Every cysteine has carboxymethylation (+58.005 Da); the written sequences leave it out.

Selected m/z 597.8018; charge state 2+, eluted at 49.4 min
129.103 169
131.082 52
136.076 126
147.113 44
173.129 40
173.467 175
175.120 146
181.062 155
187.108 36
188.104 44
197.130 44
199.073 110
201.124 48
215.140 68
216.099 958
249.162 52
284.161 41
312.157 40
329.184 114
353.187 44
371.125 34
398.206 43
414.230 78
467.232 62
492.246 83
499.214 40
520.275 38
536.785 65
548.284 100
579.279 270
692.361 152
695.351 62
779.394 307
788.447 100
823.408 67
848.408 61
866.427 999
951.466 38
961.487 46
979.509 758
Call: SQISSLSSTER
Estimated probability: 0.99
Modified residues: none | Calculated monoisotopic mass: 1193.5888 Da | Mass error: +0.2 ppm | Intensity explained: 71% | Cleavages seen: 7 of 10 | Residues the ladder does not order: S1-Q2, S8-E10
Ion assignments:
175.120 → y1
492.246 → y4
579.279 → y5
692.361 → y6
779.394 → y7
866.427 → y8
979.509 → y9
216.099 → b2
329.184 → b3
848.408 → y8-18
199.073 → b2-17
312.157 → b3-17
398.206 → b4-18
188.104 → a2
173.129 → int(IS-28)
201.124 → int(IS)

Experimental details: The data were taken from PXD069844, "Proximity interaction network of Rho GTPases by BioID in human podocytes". Sample organism: Homo sapiens. Recorded for this sample: material: immortalized podocytes, streptavidin pulldown; treatment: BioID bait Cdc42; genotype: wild type. Protease for the digest: trypsin. The spectra were recorded on Orbitrap Fusion.